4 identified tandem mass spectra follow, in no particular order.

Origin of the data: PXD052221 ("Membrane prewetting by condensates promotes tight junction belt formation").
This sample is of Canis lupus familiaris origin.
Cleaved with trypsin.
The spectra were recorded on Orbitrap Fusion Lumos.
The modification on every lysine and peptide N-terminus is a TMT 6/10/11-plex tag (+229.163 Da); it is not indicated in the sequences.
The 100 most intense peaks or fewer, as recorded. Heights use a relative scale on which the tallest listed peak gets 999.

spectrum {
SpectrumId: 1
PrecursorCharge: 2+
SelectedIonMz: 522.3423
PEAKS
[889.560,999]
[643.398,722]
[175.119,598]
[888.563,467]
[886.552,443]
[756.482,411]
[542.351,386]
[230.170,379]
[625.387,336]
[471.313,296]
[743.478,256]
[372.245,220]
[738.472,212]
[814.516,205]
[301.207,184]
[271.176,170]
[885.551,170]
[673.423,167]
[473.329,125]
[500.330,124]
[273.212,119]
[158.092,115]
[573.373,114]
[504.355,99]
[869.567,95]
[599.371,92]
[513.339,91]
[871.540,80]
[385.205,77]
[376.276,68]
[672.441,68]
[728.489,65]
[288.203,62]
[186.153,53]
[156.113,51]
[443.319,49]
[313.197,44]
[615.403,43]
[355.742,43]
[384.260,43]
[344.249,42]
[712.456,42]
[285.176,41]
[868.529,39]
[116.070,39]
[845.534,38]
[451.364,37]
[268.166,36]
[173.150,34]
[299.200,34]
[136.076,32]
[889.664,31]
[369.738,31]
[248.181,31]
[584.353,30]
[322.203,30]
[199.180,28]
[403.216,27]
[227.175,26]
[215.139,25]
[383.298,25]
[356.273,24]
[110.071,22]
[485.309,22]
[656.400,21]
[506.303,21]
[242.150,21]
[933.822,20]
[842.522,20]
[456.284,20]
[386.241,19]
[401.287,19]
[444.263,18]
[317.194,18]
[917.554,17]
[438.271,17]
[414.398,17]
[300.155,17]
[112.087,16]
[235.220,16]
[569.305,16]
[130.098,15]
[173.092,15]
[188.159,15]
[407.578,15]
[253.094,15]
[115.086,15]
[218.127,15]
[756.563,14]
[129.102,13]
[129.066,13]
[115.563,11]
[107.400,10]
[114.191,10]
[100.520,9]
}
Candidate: AAVATLLR
Estimated probability: 99%
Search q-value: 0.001
Ions assigned:
mz,ion
175.119,y1+
288.203,y2+
401.287,y3+
573.373,y5+
672.441,y6+
743.478,y7+
301.207,b1+
372.245,b2+
471.313,b3+
542.351,b4+
643.398,b5+
756.482,b6+
869.567,b7+
158.092,y1-NH3+
271.176,y2-NH3+
384.260,y3-NH3+
485.309,y4-NH3+
625.387,b5-H2O+
738.472,b6-H2O+
273.212,a1+
344.249,a2+
443.319,a3+
615.403,a5+
728.489,a6+
513.339,precursor-H2O++
173.092,internal AT
199.180,internal LL-CO
215.139,internal TL
227.175,internal LL
242.150,internal AVA
112.087,Imm-R-NH3
230.170,whole tag

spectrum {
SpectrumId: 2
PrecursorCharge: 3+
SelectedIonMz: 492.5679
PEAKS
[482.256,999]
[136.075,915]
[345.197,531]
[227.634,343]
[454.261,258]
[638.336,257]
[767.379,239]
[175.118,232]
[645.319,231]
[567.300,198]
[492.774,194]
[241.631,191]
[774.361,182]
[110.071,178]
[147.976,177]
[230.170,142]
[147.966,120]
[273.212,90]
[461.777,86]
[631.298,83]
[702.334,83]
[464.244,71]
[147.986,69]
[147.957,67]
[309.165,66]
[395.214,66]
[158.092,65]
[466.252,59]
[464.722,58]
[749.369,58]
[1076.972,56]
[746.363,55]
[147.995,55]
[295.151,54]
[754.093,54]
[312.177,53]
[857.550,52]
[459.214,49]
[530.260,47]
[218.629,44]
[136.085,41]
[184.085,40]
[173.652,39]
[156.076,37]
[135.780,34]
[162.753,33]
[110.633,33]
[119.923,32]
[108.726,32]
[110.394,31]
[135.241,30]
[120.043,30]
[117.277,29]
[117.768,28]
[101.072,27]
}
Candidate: DHYEATAM[+15.9949]HR
Estimated probability: 99%
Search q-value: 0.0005 | From protein: 26S proteasome non-ATPase regulatory subunit 10 (PSMD10, A0A8C0NRZ7) | Location: 136-145
Ions assigned:
mz,ion
175.118,y1+
312.177,y2+
459.214,y3+
631.298,y5+
702.334,y6+
345.197,b1+
482.256,b2+
241.631,b2++
645.319,b3+
774.361,b4+
158.092,y1-NH3+
295.151,y2-NH3+
395.214,y3-CH4SO+
466.252,y4-CH4SO+
567.300,y5-CH4SO+
638.336,y6-CH4SO+
767.379,y7-CH4SO+
464.244,b2-H2O+
464.722,b6-H2O++
454.261,a2+
746.363,a4+
110.071,Imm-H
136.075,Imm-Y
230.170,whole tag

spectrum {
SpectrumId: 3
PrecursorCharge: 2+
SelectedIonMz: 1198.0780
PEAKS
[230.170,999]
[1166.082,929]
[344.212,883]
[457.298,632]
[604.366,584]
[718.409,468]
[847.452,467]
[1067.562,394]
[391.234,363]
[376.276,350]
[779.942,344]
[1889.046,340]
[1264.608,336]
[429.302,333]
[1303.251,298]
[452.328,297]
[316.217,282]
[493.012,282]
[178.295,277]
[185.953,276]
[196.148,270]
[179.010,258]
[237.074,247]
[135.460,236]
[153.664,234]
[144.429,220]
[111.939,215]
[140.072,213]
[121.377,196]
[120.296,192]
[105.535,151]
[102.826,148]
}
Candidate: NIFNENTSDFSGM[+15.9949]SETK
Estimated probability: 90%
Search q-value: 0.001 | From protein: Serpin B5 (SERPINB5, A0A8C0PQP0) | Location: 307-323
Ions assigned:
mz,ion
376.276,y1+
344.212,b1+
457.298,b2+
604.366,b3+
718.409,b4+
847.452,b5+
1264.608,b9+
1067.562,y8-CH4SO+
316.217,a1+
429.302,a2+
1166.082,precursor-CH4SO++
230.170,whole tag

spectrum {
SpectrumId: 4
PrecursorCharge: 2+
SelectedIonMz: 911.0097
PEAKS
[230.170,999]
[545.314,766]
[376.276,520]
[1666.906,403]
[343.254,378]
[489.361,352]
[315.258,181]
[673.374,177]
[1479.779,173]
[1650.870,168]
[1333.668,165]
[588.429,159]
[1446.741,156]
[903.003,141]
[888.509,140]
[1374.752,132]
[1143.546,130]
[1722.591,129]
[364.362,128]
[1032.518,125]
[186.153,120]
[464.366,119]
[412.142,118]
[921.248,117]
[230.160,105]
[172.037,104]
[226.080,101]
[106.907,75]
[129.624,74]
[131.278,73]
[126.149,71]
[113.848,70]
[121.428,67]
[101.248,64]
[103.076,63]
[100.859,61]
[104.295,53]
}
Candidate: LSDQSANSNSVLK
Estimated probability: 99%
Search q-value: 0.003 | From protein: Tax1 binding protein 1 (TAX1BP1, A0A8I3RZI9) | Location: 466-478
Ions assigned:
mz,ion
376.276,y1+
489.361,y2+
588.429,y3+
343.254,b1+
545.314,b3+
673.374,b4+
1032.518,b8+
315.258,a1+
230.170,whole tag